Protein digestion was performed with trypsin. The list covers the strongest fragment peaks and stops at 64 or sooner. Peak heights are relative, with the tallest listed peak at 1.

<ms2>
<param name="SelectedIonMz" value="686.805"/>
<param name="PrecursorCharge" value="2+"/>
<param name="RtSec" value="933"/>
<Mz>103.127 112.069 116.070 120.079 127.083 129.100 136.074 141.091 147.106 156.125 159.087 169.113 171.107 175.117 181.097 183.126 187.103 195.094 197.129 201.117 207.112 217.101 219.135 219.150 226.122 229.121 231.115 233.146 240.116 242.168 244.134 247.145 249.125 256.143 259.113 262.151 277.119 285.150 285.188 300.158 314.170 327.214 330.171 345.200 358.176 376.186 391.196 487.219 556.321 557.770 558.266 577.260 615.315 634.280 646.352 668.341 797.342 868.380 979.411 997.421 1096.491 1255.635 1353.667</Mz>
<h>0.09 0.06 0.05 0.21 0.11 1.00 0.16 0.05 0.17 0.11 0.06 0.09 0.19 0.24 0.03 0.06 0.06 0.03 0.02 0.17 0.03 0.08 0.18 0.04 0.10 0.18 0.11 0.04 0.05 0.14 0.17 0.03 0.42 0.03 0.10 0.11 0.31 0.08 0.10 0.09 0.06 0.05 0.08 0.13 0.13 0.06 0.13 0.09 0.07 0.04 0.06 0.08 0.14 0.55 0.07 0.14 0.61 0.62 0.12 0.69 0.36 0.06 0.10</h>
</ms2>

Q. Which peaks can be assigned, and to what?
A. y(1) +R (175.117), y(2) +S (262.151), y(3) +E (391.196), y(5) +AD (577.260), y(6) +G (634.280), y(7) +Y (797.342), y(8) +A (868.380), y(9) +E (997.421), y(10) +V (1096.491), b(2) +EF (277.119), b(3) +V (376.186), y(9)-H2O (979.411), b(3)-H2O (358.176), b(4)-H2O (487.219), a(2) (249.125), internal-FV-CO (219.150), internal-VE (229.121), internal-FV (247.145), internal-VEA (300.158), imm(F) (120.079), imm(Y) (136.074)

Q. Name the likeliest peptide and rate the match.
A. EFVEAYGADESR
Confidence: near certain, 99%

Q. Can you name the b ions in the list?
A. b2 and b3.

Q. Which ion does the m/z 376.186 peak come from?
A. m/z 376.186: b(3), the first 3 residues (EFV), charge 1+.

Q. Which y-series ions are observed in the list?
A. y1, y2, y3, y5, y6, y7, y8, y9 and y10.

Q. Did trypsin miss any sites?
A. None were missed.